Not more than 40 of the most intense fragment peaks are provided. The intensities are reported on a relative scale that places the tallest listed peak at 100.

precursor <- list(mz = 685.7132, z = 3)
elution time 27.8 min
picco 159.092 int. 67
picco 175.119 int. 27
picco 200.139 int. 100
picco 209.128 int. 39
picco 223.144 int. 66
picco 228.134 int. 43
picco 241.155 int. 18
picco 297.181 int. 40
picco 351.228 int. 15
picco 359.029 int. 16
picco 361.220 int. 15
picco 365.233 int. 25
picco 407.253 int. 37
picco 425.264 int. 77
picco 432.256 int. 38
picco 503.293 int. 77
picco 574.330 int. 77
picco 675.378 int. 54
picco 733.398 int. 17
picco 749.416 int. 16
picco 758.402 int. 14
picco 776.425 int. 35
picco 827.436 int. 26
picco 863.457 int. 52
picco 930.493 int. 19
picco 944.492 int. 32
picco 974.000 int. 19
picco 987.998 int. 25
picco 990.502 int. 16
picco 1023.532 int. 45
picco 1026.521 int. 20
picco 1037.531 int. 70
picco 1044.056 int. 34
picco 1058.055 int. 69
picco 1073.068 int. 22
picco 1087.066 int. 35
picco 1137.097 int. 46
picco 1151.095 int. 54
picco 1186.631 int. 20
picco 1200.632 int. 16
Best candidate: VSQRYVIGTSSKVDLGAFK
Match confidence: low, 60%
Neutral mass: 2054.118 Da
Interpreted peaks: 749.416 y7 | 733.398 b6

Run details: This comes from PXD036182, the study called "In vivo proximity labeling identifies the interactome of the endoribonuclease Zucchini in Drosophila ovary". The biological source of the sample is Drosophila melanogaster. Ovaries lysed in SDS, acetone precipitated, urea denatured, reduced, alkylated, trypsin digested; biotinylated peptides enriched on streptavidin beads and eluted with acetonitrile/TFA; label-free LC-MS/MS on Orbitrap Eclipse. Sample details: material: ovary; genotype: transgenic Zucchini-TurboID; treatment: bait: Zucchini-TurboID; extract: streptavidin-enriched biotinylated peptides. Protease for the digest: trypsin. Tandem mass spectra were obtained on Orbitrap Eclipse by means of HCD fragmentation.